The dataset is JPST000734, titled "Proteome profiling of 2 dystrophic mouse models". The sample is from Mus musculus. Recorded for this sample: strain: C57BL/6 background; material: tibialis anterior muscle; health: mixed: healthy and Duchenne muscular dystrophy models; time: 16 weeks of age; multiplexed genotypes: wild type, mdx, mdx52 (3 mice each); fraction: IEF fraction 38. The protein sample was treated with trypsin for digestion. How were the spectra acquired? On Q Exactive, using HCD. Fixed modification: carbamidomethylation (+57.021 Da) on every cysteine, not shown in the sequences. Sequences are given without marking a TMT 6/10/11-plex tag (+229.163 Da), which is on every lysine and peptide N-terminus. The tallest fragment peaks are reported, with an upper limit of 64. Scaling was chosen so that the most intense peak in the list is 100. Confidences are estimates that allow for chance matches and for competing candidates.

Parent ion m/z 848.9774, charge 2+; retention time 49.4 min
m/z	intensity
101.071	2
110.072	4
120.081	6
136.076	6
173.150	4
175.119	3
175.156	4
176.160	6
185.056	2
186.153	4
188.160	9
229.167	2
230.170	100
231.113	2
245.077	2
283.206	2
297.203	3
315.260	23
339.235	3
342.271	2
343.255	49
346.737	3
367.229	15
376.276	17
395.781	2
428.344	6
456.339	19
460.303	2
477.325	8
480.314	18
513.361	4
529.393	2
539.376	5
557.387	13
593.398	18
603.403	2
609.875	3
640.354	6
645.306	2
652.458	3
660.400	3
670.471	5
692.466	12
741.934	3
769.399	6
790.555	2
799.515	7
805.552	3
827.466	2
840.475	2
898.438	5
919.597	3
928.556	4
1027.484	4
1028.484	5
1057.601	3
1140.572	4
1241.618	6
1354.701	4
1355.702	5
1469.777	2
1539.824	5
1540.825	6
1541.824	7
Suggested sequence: LITLEEEM(diox)TK
Match confidence: 90%
Other candidates: none found
Chemical formula: C68[13C]8H131N13[15N]2O25S | Calculated mass: 1695.9370 Da | Bonds covered: 9 of 9 | Source protein: Protein disulfide-isomerase (P4hb, P09103) | Organism: Mus musculus | Precursor neutral mass: 1695.940 Da | Stretches of unproven order: none
Ions assigned:
230.17 → whole tag
343.26 → b1
315.26 → a1
456.34 → b2
376.28 → y1
557.39 → b3
477.33 → y2
799.52 → b5
428.34 → a2
769.40 → y4
640.35 → y3
1241.62 → y8
1028.48 → y6 iso1
539.38 → b3-H2O
898.44 → y5
1355.70 → y9 iso1
670.47 → b4
1027.48 → y6
928.56 → b6
1140.57 → y7
1354.70 → y9
652.46 → b4-H2O
1057.60 → b7
460.30 → y2-NH3
529.39 → a3